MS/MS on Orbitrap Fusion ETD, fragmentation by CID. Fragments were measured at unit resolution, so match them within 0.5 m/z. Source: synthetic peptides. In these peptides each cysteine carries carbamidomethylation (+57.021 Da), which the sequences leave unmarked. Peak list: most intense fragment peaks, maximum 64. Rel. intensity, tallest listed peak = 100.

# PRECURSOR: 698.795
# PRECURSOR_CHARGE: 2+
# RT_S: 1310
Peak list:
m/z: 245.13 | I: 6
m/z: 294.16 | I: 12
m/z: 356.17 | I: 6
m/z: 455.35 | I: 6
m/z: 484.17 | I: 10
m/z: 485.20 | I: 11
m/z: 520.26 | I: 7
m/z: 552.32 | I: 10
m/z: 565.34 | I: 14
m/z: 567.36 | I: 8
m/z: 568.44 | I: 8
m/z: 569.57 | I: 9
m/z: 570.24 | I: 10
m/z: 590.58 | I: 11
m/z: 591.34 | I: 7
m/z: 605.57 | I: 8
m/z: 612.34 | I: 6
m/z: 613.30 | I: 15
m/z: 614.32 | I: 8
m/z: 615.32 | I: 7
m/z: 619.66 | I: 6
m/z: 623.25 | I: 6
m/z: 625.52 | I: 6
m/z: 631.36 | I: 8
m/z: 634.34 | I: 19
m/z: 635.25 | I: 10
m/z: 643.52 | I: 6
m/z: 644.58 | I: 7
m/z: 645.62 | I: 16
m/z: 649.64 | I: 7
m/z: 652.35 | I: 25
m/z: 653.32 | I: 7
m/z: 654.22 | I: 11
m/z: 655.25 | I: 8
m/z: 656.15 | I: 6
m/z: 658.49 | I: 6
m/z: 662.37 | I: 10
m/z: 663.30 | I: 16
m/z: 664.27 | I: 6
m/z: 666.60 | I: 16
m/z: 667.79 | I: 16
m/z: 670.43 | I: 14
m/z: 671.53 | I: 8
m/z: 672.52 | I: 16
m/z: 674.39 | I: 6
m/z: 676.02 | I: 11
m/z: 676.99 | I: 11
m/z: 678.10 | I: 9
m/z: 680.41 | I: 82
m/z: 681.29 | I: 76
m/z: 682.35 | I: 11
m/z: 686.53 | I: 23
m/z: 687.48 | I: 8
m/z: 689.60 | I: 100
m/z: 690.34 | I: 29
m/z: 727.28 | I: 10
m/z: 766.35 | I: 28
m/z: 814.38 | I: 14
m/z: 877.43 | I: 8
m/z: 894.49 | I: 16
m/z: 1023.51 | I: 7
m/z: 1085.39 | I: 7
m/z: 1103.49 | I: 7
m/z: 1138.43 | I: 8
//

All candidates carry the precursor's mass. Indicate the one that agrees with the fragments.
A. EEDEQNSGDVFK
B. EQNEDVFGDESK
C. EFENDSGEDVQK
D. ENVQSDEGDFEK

Answer: A (EEDEQNSGDVFK). How many b and y ions does each candidate match? 11 for A, 3 for B, 5 for C and 1 for D.

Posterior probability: 0.99
Annotated peaks:
294.16 → y2
356.17 → b3-H2O
485.20 → b4-H2O
565.34 → y5
570.24 → y10²⁺
613.30 → b5-H2O
631.36 → b5
634.34 → y6-H2O or y11²⁺
652.35 → y6
653.32 → y6 M+1
689.60 → precursor-H2O²⁺
727.28 → b6-H2O
766.35 → y7
814.38 → b7-H2O
877.43 → y8-NH3
894.49 → y8
1023.51 → y9
1085.39 → b10-H2O
1103.49 → b10
1138.43 → y10